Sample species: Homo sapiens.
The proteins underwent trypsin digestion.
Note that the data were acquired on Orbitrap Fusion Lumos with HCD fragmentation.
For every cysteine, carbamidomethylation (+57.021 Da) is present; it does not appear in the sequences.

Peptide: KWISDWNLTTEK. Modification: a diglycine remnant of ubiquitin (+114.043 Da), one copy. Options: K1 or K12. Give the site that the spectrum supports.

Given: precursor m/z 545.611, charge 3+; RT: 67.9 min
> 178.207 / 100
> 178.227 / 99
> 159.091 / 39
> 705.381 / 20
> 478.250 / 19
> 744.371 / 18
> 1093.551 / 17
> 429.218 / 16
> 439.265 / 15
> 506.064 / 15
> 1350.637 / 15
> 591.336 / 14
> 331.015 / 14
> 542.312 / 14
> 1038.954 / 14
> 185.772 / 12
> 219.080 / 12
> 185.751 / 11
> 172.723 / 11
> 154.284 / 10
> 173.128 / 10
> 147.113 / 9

The modification is assigned to K1: K[GG]WISDWNLTTEK. There is a fit between b(2) at 429.218, y(4) at 478.250 and b(5) at 744.371 and K1, and none between b(2) at 429.218, y(4) at 478.250 and b(5) at 744.371 and K12.

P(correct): 99%
Identified fragments: 147.113 is y(1) | 159.091 is imm W | 429.218 is b(2) | 478.250 is y(4) | 542.312 is b(3) | 591.336 is y(5) | 705.381 is y(6) | 744.371 is b(5)